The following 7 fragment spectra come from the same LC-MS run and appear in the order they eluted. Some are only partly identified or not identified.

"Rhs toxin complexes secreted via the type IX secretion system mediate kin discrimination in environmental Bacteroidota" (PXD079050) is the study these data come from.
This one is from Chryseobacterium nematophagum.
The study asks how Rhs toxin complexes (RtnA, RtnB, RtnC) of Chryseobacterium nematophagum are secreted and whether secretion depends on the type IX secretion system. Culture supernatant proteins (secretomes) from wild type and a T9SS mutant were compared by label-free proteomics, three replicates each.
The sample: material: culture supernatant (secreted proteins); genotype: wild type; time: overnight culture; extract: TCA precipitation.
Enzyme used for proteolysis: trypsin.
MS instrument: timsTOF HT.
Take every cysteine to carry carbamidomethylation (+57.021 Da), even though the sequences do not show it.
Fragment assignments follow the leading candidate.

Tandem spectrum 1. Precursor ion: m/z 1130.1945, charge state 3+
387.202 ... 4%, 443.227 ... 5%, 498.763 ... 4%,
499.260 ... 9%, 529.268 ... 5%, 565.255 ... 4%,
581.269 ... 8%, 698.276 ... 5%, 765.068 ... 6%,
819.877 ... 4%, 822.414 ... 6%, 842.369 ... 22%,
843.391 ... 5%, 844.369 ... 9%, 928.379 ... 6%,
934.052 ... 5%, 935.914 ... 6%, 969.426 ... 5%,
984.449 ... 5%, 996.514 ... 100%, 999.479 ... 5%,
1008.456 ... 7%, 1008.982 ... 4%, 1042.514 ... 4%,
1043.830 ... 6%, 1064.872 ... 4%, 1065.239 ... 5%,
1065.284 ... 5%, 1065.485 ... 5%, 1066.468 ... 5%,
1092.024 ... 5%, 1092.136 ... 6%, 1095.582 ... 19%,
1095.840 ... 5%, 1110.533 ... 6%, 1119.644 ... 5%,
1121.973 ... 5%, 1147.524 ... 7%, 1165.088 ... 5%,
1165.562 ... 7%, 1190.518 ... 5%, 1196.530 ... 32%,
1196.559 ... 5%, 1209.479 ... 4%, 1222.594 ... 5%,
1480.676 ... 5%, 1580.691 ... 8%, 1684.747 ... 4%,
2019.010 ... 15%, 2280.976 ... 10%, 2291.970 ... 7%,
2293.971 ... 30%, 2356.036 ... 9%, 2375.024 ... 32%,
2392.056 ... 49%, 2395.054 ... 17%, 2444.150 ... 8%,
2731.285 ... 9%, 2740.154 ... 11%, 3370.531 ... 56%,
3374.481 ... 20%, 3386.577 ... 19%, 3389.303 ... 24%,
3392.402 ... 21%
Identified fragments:
996.514  y8
498.763  y8^2
1095.582  y9
1092.024  y18^2
1165.562  y19^2
2444.150  y20
1222.594  y20^2
2731.285  y22
844.369  b7
2293.971  b19
928.379  b8-17
2375.024  b20-18
443.227  SNIQ internal
Proposed sequence: ETQNANWTNFYSNIQGFN(deam)YVPGYEYVLR (doubtful) or ETQNANWTNFYSNIQ(deam)GFNYVPGYEYVLR (doubtful) or ETQNANWTNFYSNIQGFNYVPGYEYVLR via the M+1 peak (doubtful) or ETQNANWTNFYSN(deam)IQGFNYVPGYEYVLR (doubtful)

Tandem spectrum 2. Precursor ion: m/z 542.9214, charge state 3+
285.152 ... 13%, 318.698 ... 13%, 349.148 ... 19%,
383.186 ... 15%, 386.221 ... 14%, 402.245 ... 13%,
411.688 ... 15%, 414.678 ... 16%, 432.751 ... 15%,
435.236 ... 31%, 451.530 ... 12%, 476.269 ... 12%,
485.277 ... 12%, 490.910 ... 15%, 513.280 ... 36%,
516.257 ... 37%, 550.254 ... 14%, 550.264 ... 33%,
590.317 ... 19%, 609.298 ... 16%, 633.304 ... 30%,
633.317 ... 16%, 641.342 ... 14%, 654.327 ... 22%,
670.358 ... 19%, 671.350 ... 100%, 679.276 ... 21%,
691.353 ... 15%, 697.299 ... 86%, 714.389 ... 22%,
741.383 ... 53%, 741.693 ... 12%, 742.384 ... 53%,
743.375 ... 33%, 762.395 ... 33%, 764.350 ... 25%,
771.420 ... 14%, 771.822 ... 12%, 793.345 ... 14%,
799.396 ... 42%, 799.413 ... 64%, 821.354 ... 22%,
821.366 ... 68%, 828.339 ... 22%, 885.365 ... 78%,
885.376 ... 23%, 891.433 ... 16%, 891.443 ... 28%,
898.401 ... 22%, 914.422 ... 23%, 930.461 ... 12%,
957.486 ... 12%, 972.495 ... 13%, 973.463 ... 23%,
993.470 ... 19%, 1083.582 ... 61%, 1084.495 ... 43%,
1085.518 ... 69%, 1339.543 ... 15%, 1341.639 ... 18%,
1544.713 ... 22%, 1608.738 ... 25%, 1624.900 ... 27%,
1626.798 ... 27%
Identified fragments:
435.236  y3
550.264  y4
697.299  y5
349.148  y5^2
828.339  y6
414.678  y6^2
885.365  y7
679.276  y12^2
513.280  b4
671.350  b6
742.384  b7
799.413  b8
930.461  b9
633.304  y5-64
821.366  y7-64
1339.543  y12-18
654.327  b6-17
714.389  a7
Proposed sequence: LRNQ(deam)TGAGMM(ox)DCKK (tentative) or LRN(deam)QTGAGMM(ox)DCKK (tentative)

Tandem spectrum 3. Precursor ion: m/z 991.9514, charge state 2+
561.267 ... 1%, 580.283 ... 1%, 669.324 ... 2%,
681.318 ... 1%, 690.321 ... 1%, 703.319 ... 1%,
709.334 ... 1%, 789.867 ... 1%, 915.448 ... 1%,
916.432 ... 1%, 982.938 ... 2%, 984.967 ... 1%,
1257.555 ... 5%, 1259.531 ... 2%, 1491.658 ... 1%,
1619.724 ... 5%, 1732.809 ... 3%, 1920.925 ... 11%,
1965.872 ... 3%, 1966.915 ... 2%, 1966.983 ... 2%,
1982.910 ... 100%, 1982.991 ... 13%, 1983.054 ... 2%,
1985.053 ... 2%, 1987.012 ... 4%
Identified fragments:
916.432  y9
1257.555  y12
1491.658  y14
1619.724  y15
1732.809  y16
561.267  b5-18
982.938  precursor-18^2
1982.910  precursor
Proposed sequence: SYIQSFPN(deam)Q(deam)GHTMNASAK (leaning) or SYIQSFPNQ(deam)GHTMN(deam)ASAK (doubtful)

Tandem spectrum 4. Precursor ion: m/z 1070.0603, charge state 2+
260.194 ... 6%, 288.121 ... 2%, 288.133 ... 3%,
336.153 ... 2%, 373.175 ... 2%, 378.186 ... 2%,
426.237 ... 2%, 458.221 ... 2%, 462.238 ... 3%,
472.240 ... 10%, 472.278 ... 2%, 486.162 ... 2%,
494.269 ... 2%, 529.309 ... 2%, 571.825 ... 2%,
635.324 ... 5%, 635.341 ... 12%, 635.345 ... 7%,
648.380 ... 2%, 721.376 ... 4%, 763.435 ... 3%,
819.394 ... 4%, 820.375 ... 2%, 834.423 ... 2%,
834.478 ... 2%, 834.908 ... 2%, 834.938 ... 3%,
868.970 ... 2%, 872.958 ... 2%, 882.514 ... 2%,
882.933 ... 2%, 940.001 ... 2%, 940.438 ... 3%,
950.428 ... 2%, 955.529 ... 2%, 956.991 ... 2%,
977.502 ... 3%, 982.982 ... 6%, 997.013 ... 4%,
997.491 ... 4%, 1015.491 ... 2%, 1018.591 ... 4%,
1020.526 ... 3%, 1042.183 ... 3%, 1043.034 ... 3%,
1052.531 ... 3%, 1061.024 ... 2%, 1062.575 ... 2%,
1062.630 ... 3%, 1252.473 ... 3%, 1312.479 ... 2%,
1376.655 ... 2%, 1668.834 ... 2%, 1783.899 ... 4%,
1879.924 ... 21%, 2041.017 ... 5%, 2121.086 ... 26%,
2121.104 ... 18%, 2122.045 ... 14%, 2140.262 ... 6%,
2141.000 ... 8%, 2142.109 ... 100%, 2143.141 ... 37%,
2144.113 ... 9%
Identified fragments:
260.194  y2
472.278  y4
635.341  y5
763.435  y6
834.478  y7
1018.591  y9
1020.526  y18^2
472.240  b4
820.375  b7
1376.655  b13
834.423  b15^2
882.933  b16^2
1879.924  b17
997.013  b18^2
Proposed sequence: VKEN(deam)SNFTAELAAKYPDIK (leaning) or VKENSN(deam)FTAELAAKYPDIK (doubtful)

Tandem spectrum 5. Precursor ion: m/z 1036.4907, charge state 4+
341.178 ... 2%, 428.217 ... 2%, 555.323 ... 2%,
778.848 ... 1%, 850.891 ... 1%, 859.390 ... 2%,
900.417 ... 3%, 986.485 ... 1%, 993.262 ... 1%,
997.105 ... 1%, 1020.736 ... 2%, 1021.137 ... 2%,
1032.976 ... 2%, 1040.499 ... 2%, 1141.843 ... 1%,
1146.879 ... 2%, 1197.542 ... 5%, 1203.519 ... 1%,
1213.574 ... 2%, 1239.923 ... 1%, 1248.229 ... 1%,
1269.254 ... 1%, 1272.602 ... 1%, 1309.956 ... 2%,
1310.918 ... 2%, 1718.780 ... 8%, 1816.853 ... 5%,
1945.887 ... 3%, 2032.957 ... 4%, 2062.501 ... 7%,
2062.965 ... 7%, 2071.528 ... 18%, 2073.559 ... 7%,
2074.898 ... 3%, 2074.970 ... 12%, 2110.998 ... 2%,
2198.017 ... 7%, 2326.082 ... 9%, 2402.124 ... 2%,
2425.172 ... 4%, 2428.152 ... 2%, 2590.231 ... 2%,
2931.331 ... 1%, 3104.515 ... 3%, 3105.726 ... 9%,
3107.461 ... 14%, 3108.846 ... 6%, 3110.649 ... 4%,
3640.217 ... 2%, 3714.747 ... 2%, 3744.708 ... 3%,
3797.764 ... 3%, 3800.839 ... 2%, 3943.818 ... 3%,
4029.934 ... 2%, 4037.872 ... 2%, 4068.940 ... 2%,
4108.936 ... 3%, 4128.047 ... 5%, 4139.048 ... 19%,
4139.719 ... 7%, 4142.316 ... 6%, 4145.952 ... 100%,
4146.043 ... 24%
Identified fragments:
2110.998  y18
2198.017  y19
2326.082  y20
2425.172  y21
3744.708  y32
555.323  b5
1213.574  b11
1718.780  b15
1945.887  b17
2032.957  b18
850.891  b15-18^2
900.417  b16-18^2
1197.542  b22-17^2
Proposed sequence: EGVIRPVGM(ox)EQ(deam)NNNYVQSGTGYYSYYFPTHDIGITR (doubtful) or EGVIRPVGM(ox)EQNNNYVQSGTGYYSYYFPTHDIGITR via the M+1 peak (doubtful) or EGVIRPVGM(ox)EQNNNYVQ(deam)SGTGYYSYYFPTHDIGITR (doubtful) or EGVIRPVGM(ox)EQNN(deam)NYVQSGTGYYSYYFPTHDIGITR (doubtful)

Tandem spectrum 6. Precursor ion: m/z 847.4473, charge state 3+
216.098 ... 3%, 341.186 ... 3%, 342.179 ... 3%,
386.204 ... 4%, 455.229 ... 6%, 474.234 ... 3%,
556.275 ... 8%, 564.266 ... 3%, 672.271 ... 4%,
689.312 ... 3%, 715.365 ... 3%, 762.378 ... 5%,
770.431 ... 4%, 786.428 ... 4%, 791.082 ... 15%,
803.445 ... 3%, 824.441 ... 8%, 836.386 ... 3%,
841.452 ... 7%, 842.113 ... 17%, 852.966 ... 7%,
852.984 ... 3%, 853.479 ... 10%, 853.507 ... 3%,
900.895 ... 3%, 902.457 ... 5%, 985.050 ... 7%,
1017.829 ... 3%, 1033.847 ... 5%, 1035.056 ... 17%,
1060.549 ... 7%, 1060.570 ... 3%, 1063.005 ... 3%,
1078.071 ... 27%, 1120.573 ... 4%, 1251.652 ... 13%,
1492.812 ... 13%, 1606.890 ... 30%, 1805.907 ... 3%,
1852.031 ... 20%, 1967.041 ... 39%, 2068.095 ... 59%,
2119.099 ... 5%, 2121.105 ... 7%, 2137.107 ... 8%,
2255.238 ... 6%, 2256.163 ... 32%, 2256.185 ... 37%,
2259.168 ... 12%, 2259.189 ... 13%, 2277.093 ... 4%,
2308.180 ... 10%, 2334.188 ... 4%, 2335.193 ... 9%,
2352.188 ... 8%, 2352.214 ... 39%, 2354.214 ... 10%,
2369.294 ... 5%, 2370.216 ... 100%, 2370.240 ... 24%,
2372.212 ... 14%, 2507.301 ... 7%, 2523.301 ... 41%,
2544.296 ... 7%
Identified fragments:
1251.652  y11
1492.812  y13
803.445  y14^2
852.984  y15^2
1852.031  y16
1967.041  y17
2068.095  y18
1078.071  y19^2
2256.185  y20
2370.216  y21
386.204  b4
689.312  b7
836.386  b8
2137.107  y19-18
2352.214  y21-18
455.229  b5-18
556.275  b6-18
672.271  b7-17
841.452  precursor-18^3
216.098  NT internal
Proposed sequence: AVNTSTDFVIQLDN(deam)AIKNSYVVK (doubtful) or AVNTSTDFVIQLDNAIKN(deam)SYVVK (doubtful)

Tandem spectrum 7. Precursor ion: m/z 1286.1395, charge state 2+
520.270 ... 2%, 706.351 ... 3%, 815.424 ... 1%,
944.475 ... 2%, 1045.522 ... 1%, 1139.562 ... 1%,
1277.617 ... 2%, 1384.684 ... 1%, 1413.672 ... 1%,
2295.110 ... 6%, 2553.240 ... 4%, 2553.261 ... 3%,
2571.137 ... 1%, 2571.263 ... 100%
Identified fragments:
520.270  y5
706.351  y6
1413.672  y13
2295.110  y22
815.424  b8
944.475  b9
1045.522  b10
1139.562  y22-17^2
1277.617  precursor-17^2
2571.263  precursor
Proposed sequence: YLGPN(deam)GVLQ(deam)TLATGSYDIWANTSK (leaning)